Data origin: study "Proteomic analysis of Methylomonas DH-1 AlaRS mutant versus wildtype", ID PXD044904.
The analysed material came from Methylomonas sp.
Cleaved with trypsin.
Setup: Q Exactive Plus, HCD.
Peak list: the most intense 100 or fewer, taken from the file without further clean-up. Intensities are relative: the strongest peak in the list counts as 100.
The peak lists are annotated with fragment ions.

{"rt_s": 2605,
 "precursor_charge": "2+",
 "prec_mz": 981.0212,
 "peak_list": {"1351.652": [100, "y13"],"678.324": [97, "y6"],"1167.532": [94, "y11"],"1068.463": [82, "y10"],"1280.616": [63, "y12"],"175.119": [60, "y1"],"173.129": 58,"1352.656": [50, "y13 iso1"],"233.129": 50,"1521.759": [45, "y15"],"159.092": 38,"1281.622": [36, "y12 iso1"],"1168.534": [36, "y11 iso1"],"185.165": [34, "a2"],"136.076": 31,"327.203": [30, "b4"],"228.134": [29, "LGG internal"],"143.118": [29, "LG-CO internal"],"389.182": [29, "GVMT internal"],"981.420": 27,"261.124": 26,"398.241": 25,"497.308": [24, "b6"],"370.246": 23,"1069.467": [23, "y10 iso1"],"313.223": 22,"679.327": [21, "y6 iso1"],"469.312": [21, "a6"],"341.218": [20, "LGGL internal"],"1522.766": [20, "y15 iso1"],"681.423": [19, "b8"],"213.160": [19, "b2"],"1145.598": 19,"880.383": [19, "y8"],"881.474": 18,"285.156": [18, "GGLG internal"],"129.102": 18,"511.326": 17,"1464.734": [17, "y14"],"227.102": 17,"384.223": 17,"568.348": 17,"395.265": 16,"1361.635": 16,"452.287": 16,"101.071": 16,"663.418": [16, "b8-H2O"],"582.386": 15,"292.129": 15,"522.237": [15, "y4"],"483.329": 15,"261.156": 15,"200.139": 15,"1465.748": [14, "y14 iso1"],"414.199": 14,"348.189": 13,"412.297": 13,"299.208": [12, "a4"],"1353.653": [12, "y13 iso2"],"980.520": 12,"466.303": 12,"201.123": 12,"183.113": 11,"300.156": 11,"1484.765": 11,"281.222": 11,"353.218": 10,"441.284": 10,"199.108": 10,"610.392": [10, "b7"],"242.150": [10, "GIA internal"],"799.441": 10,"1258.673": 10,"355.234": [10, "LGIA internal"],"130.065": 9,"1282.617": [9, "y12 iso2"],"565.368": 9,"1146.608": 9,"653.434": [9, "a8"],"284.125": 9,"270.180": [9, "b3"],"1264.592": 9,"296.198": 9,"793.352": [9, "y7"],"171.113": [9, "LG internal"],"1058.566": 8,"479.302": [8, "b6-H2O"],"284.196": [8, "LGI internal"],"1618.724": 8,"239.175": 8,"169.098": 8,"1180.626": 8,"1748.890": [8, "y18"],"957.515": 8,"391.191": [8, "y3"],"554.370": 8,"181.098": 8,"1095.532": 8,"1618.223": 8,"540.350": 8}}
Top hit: VLGGLGIAIVSTSN[Deamidated]GVMTDR
Confidence in the match: 99%
Modified residues: deamidation on N14
Elemental formula: C83H145N23O29S
Monoisotopic mass: 1960.0299 Da
Mass error: -1.1 ppm
Matched intensity: 58%
Cleavages seen: 15 of 19
Neutral mass: 1960.028 Da
Residues the ladder does not order: V1-L2, S11-T12, G15-V16, T18-D19